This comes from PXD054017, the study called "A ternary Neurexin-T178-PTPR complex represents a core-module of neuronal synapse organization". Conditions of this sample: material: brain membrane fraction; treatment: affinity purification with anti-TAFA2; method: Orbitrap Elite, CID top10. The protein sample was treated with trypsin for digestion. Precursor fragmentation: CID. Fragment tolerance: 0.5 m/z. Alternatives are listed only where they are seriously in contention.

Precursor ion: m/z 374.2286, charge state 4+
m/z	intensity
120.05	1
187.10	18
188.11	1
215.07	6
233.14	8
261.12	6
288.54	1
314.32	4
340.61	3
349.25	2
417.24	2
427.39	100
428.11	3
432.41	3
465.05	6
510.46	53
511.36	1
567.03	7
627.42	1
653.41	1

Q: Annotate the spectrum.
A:
mz,ion
314.32,y6++
432.41,y8++ +HV
510.46,y10++ +GV
340.61,y10+++
567.03,y11++ +I
427.39,y12+++ +F
465.05,y13+++ +L
215.07,b2 +TL
187.10,a2

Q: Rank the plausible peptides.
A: TLFIGVHVPLGGRK (prob. 0.99)

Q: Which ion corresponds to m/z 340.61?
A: That's y10+++ at m/z 340.61, in other words the last 10 residues (GVHVPLGGRK), charge 3+.

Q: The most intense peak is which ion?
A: Ion: y12+++. m/z: 427.39. Corresponds to the last 12 residues (FIGVHVPLGGRK), charge 3+.

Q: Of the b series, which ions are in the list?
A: b2.